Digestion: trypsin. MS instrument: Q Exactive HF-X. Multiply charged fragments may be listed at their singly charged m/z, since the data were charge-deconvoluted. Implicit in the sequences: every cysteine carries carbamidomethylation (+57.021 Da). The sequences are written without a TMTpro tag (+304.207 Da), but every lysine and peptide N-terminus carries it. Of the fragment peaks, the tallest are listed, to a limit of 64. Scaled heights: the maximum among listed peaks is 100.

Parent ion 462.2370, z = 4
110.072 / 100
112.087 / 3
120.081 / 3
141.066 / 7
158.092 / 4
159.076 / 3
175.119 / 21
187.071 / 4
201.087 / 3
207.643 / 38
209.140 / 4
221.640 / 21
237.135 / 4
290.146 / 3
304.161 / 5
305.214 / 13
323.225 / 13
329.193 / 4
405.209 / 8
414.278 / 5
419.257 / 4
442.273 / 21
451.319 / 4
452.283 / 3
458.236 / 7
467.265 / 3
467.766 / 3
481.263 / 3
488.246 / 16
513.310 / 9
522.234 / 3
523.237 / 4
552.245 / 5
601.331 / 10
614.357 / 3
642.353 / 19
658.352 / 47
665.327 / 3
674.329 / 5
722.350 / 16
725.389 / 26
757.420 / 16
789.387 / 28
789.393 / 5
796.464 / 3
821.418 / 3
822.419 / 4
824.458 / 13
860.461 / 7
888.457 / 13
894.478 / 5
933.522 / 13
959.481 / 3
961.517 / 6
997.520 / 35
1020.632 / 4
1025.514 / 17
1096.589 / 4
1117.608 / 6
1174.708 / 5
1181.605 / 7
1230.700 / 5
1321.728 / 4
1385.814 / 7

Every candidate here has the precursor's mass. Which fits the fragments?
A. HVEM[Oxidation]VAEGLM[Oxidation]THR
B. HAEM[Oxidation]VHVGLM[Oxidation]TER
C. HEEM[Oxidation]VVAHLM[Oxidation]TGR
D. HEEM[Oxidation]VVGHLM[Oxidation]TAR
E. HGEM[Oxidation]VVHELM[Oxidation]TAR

Answer: B (HAEM[Oxidation]VHVGLM[Oxidation]TER). b and y ions that find a matching peak: 3 for A, 15 for B, 3 for C, 4 for D and 5 for E.

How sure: confident, 99%
Fragment ions: {"110.072": "Imm-H", "112.087": "Imm-R-NH3", "158.092": "y1-NH3", "175.119": "y1", "201.087": "internal-AE", "209.140": "internal-VH-CO", "221.640": "b1^2", "237.135": "internal-VH", "304.161": "y2", "305.214": "intact tag", "405.209": "y3", "414.278": "a1", "442.273": "b1", "488.246": "y4-CH4SO", "513.310": "b2", "552.245": "y4", "601.331": "y5-CH4SO", "614.357": "a3", "642.353": "b3", "658.352": "y6-CH4SO", "665.327": "y5", "722.350": "y6", "725.389": "b4-CH4SO", "757.420": "y7-CH4SO", "789.387": "b4", "821.418": "y7", "824.458": "b5-CH4SO", "860.461": "a5", "888.457": "b5", "894.478": "y8-CH4SO", "961.517": "b6-CH4SO", "997.520": "a6", "1025.514": "b6", "1117.608": "b8-CH4SO", "1181.605": "b8"}